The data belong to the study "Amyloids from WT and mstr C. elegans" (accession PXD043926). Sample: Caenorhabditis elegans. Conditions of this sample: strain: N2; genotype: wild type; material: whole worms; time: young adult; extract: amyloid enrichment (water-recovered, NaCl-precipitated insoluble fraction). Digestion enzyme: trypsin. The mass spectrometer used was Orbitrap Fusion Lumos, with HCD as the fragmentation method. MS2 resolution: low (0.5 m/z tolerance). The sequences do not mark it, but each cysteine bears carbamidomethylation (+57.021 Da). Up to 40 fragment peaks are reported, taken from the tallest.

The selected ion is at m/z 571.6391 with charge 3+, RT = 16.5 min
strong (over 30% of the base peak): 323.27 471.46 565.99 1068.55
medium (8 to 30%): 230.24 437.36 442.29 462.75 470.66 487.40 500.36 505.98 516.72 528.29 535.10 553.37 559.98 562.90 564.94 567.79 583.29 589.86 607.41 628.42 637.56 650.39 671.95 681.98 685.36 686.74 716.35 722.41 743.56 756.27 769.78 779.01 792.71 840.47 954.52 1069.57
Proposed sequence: IRAIEQELDGEQRR
P(correct): 99%
Molecular formula: C70H121N25O25
Calculated mass: 1711.8965 Da
Mass error: -0.6 ppm
Share of listed intensity explained: 38%
Bonds covered: 7 of 13
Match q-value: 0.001
Source protein: Myosin-3 (myo-3, P12844)
Position in protein: 1832-1845
Taxon: Caenorhabditis elegans
Precursor neutral mass: 1711.895 Da
Peak labels: 323.27 -> y5²⁺ or b3-H2O, 1068.55 -> b9, 437.36 -> y7²⁺ or b4-NH3, 722.41 -> y12²⁺, 840.47 -> b7, 535.10 -> b9²⁺, 230.24 -> y3²⁺, 583.29 -> b5, 686.74 -> y11²⁺, 1069.57 -> b9 13C, 769.78 -> b13²⁺, 442.29 -> y3-NH3